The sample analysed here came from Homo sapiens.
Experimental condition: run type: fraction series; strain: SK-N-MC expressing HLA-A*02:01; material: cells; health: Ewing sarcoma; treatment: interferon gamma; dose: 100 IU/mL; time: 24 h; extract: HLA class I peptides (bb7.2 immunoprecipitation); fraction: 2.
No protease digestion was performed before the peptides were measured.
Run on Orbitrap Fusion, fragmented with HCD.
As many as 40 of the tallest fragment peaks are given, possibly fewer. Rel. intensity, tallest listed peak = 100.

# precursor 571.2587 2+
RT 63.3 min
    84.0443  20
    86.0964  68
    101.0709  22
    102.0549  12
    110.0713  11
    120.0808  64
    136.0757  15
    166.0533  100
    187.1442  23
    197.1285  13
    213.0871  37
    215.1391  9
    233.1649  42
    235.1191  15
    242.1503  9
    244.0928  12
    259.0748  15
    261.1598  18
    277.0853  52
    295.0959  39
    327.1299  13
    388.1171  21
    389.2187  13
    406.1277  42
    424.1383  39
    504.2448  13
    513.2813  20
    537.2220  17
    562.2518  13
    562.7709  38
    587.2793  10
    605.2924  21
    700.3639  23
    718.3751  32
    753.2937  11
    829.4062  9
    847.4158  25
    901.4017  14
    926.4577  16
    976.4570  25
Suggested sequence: FLQDTIEEM[Oxidation]
Match probability: 0.99
Calculated monoisotopic mass: 1140.5009 Da
Error: +1.7 ppm
Matched intensity: 79%
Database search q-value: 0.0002
From protein: Mitochondrial proton/calcium exchanger protein (LETM1, O95202)
Position in protein: 263-271
Precursor neutral mass: 1140.503 Da
Fragment assignments:
166.0533,y1
295.0959,y2
424.1383,y3
537.2220,y4
753.2937,y6
261.1598,b2
389.2187,b3
504.2448,b4
605.2924,b5
718.3751,b6
847.4158,b7
976.4570,b8
277.0853,y2-H2O
406.1277,y3-H2O
587.2793,b5-H2O
700.3639,b6-H2O
829.4062,b7-H2O
233.1649,a2
562.2518,p-H2O++
187.1442,internal TI-CO
197.1285,internal TI-H2O
215.1391,internal TI
242.1503,internal LQ
244.0928,internal QD
84.0443,imm. E-H2O
86.0964,imm. L/I
101.0709,imm. Q
102.0549,imm. E
120.0808,imm. F